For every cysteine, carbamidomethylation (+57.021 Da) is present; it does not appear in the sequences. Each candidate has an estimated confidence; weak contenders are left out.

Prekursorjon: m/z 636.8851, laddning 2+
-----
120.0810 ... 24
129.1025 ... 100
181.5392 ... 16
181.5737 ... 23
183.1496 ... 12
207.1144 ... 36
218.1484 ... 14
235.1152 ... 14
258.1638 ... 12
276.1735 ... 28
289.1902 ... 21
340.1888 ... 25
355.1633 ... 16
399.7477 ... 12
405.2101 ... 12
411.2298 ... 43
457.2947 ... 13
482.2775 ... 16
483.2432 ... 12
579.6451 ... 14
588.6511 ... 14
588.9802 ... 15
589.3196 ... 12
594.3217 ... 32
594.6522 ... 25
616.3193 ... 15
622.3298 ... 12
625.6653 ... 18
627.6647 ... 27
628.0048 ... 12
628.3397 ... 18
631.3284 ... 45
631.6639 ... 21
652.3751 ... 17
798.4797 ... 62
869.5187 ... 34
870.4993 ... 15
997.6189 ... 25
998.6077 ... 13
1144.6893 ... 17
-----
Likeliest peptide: KFKAPLEAVAAK
Assignment confidence: 99%
Lower-ranked matches: -
Formula: C60H101N15O15
Precursor mass error: -3.5 ppm
Bonds covered: 5 of 11
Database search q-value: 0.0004
From protein: Secretoglobin family 1D member 1 (SCGB1D1, O95968)
Position in protein: 48-59
Taxon: Homo sapiens
Precursor neutral mass: 1271.756 Da
Peak annotations:
-----
120.0810 ... 24 (immonium F)
129.1025 ... 100 (y1-H2O+)
181.5392 ... 16 (unassigned)
181.5737 ... 23 (unassigned)
183.1496 ... 12 (unassigned)
207.1144 ... 36 (unassigned)
218.1484 ... 14 (unassigned)
235.1152 ... 14 (unassigned)
258.1638 ... 12 (b2-H2O+)
276.1735 ... 28 (b2+)
289.1902 ... 21 (y3+)
340.1888 ... 25 (internal-PLE)
355.1633 ... 16 (unassigned)
399.7477 ... 12 (y8++)
405.2101 ... 12 (unassigned)
411.2298 ... 43 (internal-APLE)
457.2947 ... 13 (b4-H2O+)
482.2775 ... 16 (unassigned)
483.2432 ... 12 (unassigned)
579.6451 ... 14 (unassigned)
588.6511 ... 14 (unassigned)
588.9802 ... 15 (unassigned)
589.3196 ... 12 (unassigned)
594.3217 ... 32 (unassigned)
594.6522 ... 25 (unassigned)
616.3193 ... 15 (unassigned)
622.3298 ... 12 (unassigned)
625.6653 ... 18 (unassigned)
627.6647 ... 27 (unassigned)
628.0048 ... 12 (unassigned)
628.3397 ... 18 (unassigned)
631.3284 ... 45 (unassigned)
631.6639 ... 21 (unassigned)
652.3751 ... 17 (unassigned)
798.4797 ... 62 (y8+)
869.5187 ... 34 (y9+)
870.4993 ... 15 (unassigned)
997.6189 ... 25 (y10+)
998.6077 ... 13 (unassigned)
1144.6893 ... 17 (y11+)
-----

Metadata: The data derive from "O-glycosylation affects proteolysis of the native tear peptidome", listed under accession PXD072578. Species of origin: Homo sapiens. Proteolytic digestion was not part of the sample preparation. Which instrument and fragmentation? Orbitrap Eclipse and HCD.